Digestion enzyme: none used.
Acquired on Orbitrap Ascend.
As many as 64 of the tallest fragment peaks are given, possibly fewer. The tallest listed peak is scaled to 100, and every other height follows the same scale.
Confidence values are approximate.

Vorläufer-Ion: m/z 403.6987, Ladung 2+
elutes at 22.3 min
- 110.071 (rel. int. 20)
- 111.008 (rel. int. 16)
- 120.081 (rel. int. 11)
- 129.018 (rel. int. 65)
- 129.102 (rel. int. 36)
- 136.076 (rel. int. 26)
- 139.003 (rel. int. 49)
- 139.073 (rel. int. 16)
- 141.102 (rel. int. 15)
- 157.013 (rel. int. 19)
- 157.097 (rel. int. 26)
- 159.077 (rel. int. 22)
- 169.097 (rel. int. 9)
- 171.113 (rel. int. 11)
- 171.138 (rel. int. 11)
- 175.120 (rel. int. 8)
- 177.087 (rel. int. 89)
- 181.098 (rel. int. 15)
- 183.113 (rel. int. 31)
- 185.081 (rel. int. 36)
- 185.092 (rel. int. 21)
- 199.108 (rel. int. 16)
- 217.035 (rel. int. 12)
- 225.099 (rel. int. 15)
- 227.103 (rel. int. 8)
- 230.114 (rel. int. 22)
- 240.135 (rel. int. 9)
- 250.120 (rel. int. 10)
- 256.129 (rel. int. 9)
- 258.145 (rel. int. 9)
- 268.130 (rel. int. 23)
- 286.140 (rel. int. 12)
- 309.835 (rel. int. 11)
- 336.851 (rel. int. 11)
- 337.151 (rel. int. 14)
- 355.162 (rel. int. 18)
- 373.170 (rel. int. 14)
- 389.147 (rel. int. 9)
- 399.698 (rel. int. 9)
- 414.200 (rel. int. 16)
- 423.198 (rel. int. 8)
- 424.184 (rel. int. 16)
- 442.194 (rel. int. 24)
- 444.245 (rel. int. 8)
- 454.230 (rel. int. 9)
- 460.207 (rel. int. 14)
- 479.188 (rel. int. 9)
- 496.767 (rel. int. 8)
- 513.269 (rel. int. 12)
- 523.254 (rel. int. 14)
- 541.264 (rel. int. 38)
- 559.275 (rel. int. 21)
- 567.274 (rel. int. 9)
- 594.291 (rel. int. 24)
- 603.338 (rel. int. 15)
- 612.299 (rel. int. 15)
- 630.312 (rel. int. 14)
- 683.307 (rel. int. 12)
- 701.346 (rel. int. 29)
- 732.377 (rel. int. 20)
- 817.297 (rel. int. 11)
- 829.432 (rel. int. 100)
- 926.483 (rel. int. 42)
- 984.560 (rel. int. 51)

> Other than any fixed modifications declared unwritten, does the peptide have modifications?
No, none to report.

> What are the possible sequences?
SPTSSVASA
Confidence: confident, 99%

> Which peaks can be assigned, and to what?
- 157.097: a2+
- 159.077: y2-H2O+
- 177.087: y2+
- 185.092: b2+
- 230.114: y3-H2O+
- 258.145: a3+
- 268.130: b3-H2O+
- 286.140: b3+
- 355.162: b4-H2O+
- 373.170: b4+
- 442.194: b5-H2O+
- 460.207: b5+
- 541.264: b6-H2O+
- 559.275: b6+
- 612.299: b7-H2O+
- 630.312: b7+
- 701.346: y8-H2O+

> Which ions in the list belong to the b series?
b2, b3, b4, b5, b6 and b7.

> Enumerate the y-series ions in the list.
y2.

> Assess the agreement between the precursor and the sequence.
theoretical_mz=403.6982; error=+1.3 ppm.